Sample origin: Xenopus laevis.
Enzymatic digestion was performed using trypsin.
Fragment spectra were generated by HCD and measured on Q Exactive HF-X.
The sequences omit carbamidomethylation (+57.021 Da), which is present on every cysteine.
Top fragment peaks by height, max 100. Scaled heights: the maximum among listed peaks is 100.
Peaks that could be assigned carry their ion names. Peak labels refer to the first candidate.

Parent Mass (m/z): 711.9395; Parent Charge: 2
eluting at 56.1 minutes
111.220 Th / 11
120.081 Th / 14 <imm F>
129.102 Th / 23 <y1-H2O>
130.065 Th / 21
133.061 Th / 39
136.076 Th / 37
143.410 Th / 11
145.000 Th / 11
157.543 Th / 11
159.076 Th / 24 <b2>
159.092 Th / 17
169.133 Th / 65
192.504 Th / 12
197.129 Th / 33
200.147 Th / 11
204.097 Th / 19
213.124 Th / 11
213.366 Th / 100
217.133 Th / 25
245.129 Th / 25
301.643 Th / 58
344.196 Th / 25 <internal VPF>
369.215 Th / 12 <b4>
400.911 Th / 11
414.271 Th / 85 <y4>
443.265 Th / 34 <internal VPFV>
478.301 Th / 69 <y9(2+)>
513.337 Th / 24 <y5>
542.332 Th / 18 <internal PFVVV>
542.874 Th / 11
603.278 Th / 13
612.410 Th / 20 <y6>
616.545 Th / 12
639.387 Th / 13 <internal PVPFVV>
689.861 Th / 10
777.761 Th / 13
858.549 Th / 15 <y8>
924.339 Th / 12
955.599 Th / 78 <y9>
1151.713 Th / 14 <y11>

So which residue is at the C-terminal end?
The residue is lysine (K).

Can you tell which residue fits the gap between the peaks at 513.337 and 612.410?
The spacing of 99.073 matches valine (V), whose residue mass is 99.068.

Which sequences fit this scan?
SALPVPFVVVPIGK (very strong, 99%)

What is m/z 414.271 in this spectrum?
At m/z 414.271 the ion is y4, which denotes the last 4 residues (PIGK), charge 1+.

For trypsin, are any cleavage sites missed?
Missed sites: 0.

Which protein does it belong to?
Complement C4A (Rodgers blood group) L homeolog precursor (c4a.L, Q91741), residues 883 to 896; number of other genes with the same peptide: 2.

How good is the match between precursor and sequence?
Since the calculated m/z is 711.9396, the error works out to -0.1 ppm.